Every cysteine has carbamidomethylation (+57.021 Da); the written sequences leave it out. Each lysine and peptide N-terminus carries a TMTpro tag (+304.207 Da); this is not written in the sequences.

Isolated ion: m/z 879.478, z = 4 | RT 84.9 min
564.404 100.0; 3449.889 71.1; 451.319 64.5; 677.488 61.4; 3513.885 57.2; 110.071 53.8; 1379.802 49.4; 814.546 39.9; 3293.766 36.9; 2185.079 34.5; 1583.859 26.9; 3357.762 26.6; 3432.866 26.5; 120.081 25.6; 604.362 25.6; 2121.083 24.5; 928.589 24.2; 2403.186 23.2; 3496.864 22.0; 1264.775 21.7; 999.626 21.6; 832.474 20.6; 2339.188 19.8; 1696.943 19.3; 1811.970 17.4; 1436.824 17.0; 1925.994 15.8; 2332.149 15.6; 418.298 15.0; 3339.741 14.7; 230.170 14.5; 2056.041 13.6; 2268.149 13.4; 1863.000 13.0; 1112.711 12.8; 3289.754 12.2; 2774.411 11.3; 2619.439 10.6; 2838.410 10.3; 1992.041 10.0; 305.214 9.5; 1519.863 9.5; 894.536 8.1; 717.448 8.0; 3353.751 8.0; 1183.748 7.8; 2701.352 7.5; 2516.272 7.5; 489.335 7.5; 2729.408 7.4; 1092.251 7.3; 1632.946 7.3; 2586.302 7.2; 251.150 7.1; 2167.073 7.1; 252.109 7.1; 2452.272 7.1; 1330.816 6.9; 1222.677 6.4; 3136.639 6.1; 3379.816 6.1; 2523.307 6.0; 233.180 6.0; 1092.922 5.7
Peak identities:
564.404 y2
451.319 y1
677.488 y3
110.071 immonium H
1379.802 b7
814.546 y4
2185.079 b14
1583.859 b9
120.081 immonium F
604.362 b3
2121.083 b14-CH4SO
928.589 y5
2403.186 b16
1264.775 b6
999.626 y6
832.474 b5
2339.188 b16-CH4SO
1696.943 b10
1811.970 b11
1436.824 b8
2332.149 b15
418.298 b1
2056.041 b13
2268.149 b15-CH4SO
1863.000 b12-CH4SO
1112.711 y7
2774.411 b20-CH4SO
2619.439 y18-CH4SO
2838.410 b20
1992.041 b13-CH4SO
305.214 whole tag
1519.863 b9-CH4SO
717.448 b4
1183.748 y8
2701.352 b19
2516.272 b17
489.335 b2
1632.946 b10-CH4SO
251.150 internal HL
2167.073 b14-H2O
252.109 internal NH
2452.272 b17-CH4SO
1330.816 y9
2523.307 b18-CH4SO
Best candidate: LADIDKDGM(ox)LDDEEFALANHLIK 99%
Chemical formula: C137[13C]21H255N31[15N]6O49S
Matched intensity: 72%
Bonds covered: 21 of 22
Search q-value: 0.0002
Protein match: EH domain-containing protein 3 (Ehd3, Q8R491)
Species: Rattus norvegicus
Observed mass: 3513.883 Da

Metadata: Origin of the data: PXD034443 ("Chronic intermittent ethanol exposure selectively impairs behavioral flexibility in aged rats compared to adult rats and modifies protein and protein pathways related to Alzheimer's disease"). The origin of the sample is Rattus norvegicus. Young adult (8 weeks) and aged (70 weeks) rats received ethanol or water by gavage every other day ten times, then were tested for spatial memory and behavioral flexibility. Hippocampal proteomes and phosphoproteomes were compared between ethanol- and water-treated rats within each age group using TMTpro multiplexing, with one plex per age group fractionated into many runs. The sample: material: hippocampus; time: aged (70 weeks old at start); tmt mix: ethanol gavage and water gavage rats; fraction: 23. Enzyme used for proteolysis: trypsin. The instrument used was Q Exactive HF.